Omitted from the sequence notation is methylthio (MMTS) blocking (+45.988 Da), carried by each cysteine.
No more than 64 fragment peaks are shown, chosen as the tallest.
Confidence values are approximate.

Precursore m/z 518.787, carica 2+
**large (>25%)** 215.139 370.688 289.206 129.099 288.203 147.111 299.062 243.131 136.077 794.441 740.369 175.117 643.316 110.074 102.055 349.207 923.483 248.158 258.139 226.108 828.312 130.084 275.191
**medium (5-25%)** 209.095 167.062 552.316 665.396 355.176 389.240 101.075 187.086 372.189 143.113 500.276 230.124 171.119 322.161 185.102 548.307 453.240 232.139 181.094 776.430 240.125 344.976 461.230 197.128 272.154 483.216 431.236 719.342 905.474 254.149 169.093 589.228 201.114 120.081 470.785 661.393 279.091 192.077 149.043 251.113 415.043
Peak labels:
- 215.139: a(2)
- 147.111: y(1)
- 243.131: b(2)
- 136.077: immonium Y
- 794.441: y(6)
- 102.055: immonium E
- 923.483: y(7)
- 552.316: y(4)
- 665.396: y(5)
- 453.240: y(7)-H2O²⁺
- 776.430: y(6)-H2O
- 905.474: y(7)-H2O
Putative peptide: LEELYNKK
Probability correct: 0.98
Competing matches: n/a
Modifications: none; Elemental formula: C47H77N11O15; Explained intensity: 28%; From protein: 26S proteasome non-ATPase regulatory subunit 13 (PSMD13, P84169); Location: 25-32; Taxon: Gallus gallus; Neutral mass: 1035.559 Da; Order not fixed by the main ion series: Y5-K7

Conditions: The specimen is from Gallus gallus. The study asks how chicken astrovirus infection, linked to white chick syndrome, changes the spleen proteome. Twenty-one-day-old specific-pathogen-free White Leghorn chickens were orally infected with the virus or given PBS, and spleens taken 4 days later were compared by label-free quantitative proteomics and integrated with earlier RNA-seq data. Sample details: strain: specific-pathogen-free White Leghorn; material: spleen; time: 4 days post-infection. Digest: trypsin. Acquisition was done on Q Exactive.